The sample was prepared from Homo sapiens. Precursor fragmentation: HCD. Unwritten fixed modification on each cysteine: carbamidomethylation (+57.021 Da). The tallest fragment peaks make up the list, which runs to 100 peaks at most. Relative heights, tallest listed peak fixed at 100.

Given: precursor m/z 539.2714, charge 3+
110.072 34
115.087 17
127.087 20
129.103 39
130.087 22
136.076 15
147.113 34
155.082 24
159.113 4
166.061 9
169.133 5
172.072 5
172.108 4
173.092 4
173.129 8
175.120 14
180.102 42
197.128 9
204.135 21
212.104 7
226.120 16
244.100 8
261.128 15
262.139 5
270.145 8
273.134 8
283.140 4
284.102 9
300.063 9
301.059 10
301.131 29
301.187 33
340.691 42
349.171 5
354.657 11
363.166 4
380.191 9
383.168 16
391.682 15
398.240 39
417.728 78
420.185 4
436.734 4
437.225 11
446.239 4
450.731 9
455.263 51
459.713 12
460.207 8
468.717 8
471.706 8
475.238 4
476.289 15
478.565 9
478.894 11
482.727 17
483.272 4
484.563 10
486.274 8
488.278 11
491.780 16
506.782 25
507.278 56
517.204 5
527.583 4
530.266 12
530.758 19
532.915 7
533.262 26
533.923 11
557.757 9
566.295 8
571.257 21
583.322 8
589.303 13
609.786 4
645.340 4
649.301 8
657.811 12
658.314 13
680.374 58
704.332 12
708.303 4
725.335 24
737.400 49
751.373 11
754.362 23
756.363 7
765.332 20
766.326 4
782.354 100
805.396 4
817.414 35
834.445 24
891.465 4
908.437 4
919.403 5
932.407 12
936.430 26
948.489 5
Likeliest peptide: NGERGGPGGPGPQGPPGK
Confidence: confident
Modifications: none
Formula: C67H106N24O23
Calculated mass: 1614.7863 Da
Explained intensity: 61%
Bond coverage: 14 of 17
Taxon: Homo sapiens
Order not fixed by the main ion series: E3-G6
Ions assigned: {"int(GP-CO)": 127.087, "y1-H2O": 129.103, "y1-NH3": 130.087, "y1": 147.113, "int(GP)": 155.082, "b2": 172.072, "y2": 204.135, "int(GGP)": 212.104, "int(PQ)": 226.120, "int(GPQ)": 283.140, "y3": 301.187, "y7++": 340.691, "b8-NH3++": 354.657, "int(PGPQ)": 380.191, "b9-NH3++": 383.168, "b9++": 391.682, "y4": 398.240, "y9++": 417.728, "y10++": 446.239, "y5": 455.263, "b11-H2O++": 459.713, "b11-NH3++": 460.207, "b11++": 468.717, "precursor-H2O+++": 533.262, "y6-NH3": 566.295, "b6": 571.257, "y6": 583.322, "b14++": 609.786, "b15-H2O++": 649.301, "b15++": 658.314, "y7": 680.374, "b8-NH3": 708.303, "b8": 725.335, "y8": 737.400, "y17++": 751.373, "a9": 754.362, "b9-NH3": 765.332, "b9": 782.354, "y9-NH3": 817.414, "y9": 834.445, "y10": 891.465, "a11": 908.437, "b11-NH3": 919.403, "b11": 936.430, "y11": 948.489}